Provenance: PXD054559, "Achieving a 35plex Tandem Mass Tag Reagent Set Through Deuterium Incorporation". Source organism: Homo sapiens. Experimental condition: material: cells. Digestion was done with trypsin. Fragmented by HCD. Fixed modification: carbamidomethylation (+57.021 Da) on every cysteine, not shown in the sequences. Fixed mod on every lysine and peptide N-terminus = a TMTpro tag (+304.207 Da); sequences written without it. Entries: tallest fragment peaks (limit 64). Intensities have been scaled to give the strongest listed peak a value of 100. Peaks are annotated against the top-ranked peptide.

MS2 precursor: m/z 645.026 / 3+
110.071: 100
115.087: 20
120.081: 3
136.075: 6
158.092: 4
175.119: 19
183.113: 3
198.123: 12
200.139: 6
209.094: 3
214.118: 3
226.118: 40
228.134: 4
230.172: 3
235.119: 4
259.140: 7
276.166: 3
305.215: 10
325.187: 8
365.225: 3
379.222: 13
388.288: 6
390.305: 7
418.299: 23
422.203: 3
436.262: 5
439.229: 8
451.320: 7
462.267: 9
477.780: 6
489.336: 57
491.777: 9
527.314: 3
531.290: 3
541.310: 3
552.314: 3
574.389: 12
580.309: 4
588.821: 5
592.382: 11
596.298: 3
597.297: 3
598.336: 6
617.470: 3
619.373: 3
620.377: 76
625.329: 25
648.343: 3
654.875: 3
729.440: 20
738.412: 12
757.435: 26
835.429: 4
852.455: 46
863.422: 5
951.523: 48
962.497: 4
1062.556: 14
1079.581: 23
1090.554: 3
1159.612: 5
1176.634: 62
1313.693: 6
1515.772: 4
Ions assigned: {"immonium H": 110.07, "immonium Y": 136.08, "y1-17": 158.09, "y1": 175.12, "int PQ-28": 198.12, "int QV-28": 200.14, "int VN": 214.12, "int PQ": 226.12, "int QV": 228.13, "int HP": 235.12, "y2-17": 259.14, "y2": 276.17, "whole tag": 305.22, "int PQV": 325.19, "b4^2+": 379.22, "a1": 390.31, "b1": 418.30, "int PQVN": 439.23, "y4": 462.27, "b2": 489.34, "b6^2+": 491.78, "y9-18^2+": 531.29, "b7^2+": 541.31, "int PQVNI": 552.31, "y10-17^2+": 580.31, "y10^2+": 588.82, "a3": 592.38, "b8^2+": 598.34, "b3": 620.38, "y5": 625.33, "y11-18^2+": 648.34, "b9^2+": 654.88, "a4": 729.44, "y6": 738.41, "b4": 757.44, "y7-17": 835.43, "y7": 852.46, "y8": 951.52, "y9-17": 1062.56, "y9": 1079.58, "y10-17": 1159.61, "y10": 1176.63, "y11": 1313.69, "y13": 1515.77}
Leading candidate: IAMHPQVNIYSVTR [very strong]
Modified residues: only the fixed ones
Backbone bonds with an ion: 12 of 13
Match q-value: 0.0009
Taxon: Homo sapiens
Neutral mass: 1932.056 Da